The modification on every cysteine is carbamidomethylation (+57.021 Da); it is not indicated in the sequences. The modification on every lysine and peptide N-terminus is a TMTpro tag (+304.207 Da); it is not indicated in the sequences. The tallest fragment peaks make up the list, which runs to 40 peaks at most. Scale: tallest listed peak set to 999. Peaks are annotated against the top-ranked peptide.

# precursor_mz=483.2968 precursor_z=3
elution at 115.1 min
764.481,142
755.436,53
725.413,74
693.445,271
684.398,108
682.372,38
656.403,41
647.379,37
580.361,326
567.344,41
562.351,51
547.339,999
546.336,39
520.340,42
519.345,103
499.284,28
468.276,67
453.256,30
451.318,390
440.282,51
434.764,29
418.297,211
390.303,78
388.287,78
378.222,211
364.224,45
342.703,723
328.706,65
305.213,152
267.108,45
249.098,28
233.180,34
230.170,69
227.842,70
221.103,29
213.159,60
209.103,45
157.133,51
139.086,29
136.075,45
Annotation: 451.32 [y1], 580.36 [y2], 693.45 [y3], 764.48 [y4], 418.30 [b1], 547.34 [b2], 684.40 [b3], 342.70 [b3++], 755.44 [b4], 378.22 [b4++], 434.76 [b5++], 499.28 [b6++], 562.35 [y2-H2O], 390.30 [a1], 519.35 [a2], 656.40 [a3], 209.10 [internal-HA], 249.10 [internal-EH-H2O], 267.11 [internal-EH], 305.21 [cleaved tag]
Matches:
* LEHALEK, probability 99%
Calculated monoisotopic mass: 1446.8692 Da; Precursor error: -0.4 ppm; Intensity explained: 80%; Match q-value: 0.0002; Measured neutral mass: 1446.869 Da; Order not fixed by the main ion series: none

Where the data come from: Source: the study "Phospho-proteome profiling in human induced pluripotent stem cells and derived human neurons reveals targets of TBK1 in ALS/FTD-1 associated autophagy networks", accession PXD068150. Sampled organism(s): Homo sapiens. Conditions of this sample: method: TMTpro 18-plex, Orbitrap HCD MS2. Enzymatic digestion was performed using trypsin. Fragment ions were generated by HCD.